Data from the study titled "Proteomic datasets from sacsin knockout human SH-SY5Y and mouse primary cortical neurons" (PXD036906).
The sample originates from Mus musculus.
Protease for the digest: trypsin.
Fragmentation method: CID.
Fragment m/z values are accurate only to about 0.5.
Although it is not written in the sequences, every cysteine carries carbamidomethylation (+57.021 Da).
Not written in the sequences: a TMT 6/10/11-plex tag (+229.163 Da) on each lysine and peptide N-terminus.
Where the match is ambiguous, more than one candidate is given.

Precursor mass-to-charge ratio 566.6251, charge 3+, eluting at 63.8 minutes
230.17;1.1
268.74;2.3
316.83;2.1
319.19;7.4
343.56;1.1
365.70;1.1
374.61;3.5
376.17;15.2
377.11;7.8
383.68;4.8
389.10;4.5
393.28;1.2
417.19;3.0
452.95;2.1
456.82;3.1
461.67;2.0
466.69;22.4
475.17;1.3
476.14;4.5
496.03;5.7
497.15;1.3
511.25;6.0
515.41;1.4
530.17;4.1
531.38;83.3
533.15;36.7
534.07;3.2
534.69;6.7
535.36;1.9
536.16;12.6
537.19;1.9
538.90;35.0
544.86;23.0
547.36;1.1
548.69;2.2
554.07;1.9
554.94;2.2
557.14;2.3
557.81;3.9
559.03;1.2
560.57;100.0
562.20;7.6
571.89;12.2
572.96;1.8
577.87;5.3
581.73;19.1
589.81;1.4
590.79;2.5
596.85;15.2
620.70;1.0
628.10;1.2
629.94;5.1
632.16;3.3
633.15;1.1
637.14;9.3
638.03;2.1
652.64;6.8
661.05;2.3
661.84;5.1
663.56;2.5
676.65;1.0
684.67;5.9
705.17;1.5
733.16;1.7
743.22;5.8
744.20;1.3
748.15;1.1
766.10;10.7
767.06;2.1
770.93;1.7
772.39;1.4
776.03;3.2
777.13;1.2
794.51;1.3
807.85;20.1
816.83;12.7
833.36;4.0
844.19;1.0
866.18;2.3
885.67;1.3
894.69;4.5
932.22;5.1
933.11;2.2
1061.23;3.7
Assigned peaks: 376.17 is y1, 536.16 is y2, 637.14 is y3, 766.10 is y4, 461.67 is y6(2+), 833.36 is b6, 417.19 is b6(2+), 932.22 is b7, 466.69 is b7(2+), 1061.23 is b8, 531.38 is b8(2+), 581.73 is b9(2+), 661.84 is b10(2+), 544.86 is y8-H2O(2+), 560.57 is p-H2O(3+), 537.19 is y2+i, 638.03 is y3+i, 767.06 is y4+i, 933.11 is b7+i
Possible peptides: {"SCDLAGVETCK": "99%"}
Elemental formula: C64[13C]8H122N16[15N]2O24S2 | Theoretical neutral mass: 1696.8530 Da | Mass error: +0.3 ppm | Share of listed intensity explained: 52% | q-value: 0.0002 | Precursor neutral mass: 1696.853 Da | Order not shown by the fragments: S1-A5